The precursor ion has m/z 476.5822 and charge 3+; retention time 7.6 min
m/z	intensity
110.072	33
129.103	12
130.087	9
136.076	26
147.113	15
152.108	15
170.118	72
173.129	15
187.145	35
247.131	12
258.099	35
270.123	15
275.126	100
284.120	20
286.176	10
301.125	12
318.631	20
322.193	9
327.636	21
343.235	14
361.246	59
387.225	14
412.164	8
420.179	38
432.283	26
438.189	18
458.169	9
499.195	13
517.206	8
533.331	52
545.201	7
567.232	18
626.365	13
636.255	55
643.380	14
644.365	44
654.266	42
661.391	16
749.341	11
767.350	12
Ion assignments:
- imm H, 110.07
- y1-18, 129.10
- y1-17, 130.09
- imm Y, 136.08
- y1, 147.11
- a2, 247.13
- b2, 275.13
- b4(2+), 284.12
- internal AK[hydroxyisobutyryl], 286.18
- b5-18(2+), 318.63
- y5-18(2+), 322.19
- b5(2+), 327.64
- y2-18, 343.24
- y2, 361.25
- internal TAK[hydroxyisobutyryl], 387.23
- b3-18, 420.18
- y3, 432.28
- b3, 438.19
- internal HYES, 517.21
- y4, 533.33
- b4, 567.23
- b5-18, 636.26
- y5-18, 643.38
- y5-17, 644.37
- b5, 654.27
- y5, 661.39
- b6-18, 749.34
- b6, 767.35
First choice: HHYESLQTAK[hydroxyisobutyryl]K
P(correct): 90%
Elemental formula: C63H98N18O20 | Calculated mass: 1426.7205 Da | Organism: Mus musculus | Residues whose order the peaks leave open: none

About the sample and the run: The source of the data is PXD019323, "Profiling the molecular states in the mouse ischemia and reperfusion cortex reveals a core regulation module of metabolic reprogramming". The sample is from Mus musculus. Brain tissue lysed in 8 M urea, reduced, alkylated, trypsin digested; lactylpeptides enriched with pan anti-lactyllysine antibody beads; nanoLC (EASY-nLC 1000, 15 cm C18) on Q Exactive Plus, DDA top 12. Cleaved with trypsin. Note that the data were acquired on Q Exactive Plus with HCD fragmentation.